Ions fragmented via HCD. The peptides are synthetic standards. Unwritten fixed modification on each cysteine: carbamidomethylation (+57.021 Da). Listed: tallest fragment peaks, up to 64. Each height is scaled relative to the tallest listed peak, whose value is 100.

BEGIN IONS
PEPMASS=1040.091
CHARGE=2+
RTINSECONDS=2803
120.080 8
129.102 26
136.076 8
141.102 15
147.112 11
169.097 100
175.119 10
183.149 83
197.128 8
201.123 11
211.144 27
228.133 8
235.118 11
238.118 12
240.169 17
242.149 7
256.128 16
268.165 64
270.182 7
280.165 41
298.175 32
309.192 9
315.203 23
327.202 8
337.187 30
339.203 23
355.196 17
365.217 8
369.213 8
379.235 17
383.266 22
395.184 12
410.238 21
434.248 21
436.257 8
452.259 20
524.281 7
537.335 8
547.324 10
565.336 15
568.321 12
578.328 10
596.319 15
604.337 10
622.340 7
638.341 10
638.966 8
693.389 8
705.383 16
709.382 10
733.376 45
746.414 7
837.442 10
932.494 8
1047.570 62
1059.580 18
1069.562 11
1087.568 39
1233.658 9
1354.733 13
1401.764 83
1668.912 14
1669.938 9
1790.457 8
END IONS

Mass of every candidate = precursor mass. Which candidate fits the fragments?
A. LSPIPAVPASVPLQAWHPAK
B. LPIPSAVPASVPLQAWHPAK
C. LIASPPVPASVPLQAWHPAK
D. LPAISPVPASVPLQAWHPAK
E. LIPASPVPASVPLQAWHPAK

A, sequence LSPIPAVPASVPLQAWHPAK.

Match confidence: 99%
Labelled peaks:
y1-H2O+	129.102
y1+	147.112
b2+	201.123
internal PAS-H2O	238.118
internal PAS	256.128
internal PAV	268.165
a3+	270.182
b3-H2O+	280.165
b3+	298.175
y3+	315.203
internal PLQ	339.203
internal VPAS	355.196
internal PAVP	365.217
internal PIPA	379.235
internal AWH	395.184
internal PLQA	410.238
y4-H2O+	434.248
internal PAVPA	436.257
y4+	452.259
internal PASVPL	565.336
internal PLQAW	596.319
y5+	638.341
y6+	709.382
internal PLQAWH	733.376
y7+	837.442
y9+	1047.570
y11+	1233.658
y13+	1401.764
y16+	1668.912